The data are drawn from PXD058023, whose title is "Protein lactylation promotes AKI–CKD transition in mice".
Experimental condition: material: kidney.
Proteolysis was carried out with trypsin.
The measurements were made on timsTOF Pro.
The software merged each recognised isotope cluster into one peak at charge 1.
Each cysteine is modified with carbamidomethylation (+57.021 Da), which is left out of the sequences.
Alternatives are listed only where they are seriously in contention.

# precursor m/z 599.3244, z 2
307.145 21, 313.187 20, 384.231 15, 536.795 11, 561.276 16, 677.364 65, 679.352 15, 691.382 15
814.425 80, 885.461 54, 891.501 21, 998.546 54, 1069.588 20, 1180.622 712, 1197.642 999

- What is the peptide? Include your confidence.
  QALAHGLK(lac)CK 0.90

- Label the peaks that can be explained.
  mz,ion
307.145,y2
313.187,b3
384.231,b4
561.276,b6-NH3
677.364,y5
691.382,b7
814.425,y6
885.461,y7
891.501,b8
998.546,y8
1069.588,y9
1197.642,precursor